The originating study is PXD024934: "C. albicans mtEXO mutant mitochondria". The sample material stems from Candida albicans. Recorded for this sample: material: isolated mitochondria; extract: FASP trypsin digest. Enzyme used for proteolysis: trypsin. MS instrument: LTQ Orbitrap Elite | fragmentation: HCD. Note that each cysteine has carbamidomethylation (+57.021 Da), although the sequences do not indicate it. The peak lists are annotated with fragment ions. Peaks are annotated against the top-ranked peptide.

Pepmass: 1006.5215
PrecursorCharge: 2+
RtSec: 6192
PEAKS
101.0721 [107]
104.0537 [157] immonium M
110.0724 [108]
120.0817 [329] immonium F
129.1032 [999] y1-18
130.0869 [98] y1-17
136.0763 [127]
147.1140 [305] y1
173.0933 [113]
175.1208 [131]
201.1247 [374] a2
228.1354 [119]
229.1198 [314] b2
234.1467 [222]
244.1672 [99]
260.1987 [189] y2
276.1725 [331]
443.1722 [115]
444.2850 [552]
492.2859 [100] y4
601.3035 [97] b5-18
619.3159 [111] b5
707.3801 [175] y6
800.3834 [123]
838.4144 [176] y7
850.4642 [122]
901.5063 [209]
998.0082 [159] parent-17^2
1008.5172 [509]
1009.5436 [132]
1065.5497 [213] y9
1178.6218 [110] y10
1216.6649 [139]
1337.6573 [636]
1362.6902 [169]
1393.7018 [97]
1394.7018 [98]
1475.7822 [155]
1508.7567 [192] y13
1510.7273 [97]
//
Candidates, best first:
  EVFKDTNINLMTNTMIK, almost certain
Elemental formula: C87H146N22O28S2; Theoretical neutral mass: 2011.0118 Da; Precursor error: +8.3 ppm; Bond coverage: 10 of 16; Residues the ladder does not order: E1-V2, F3-K4, T6-N7, N9-L10, T12-N13, T14-M15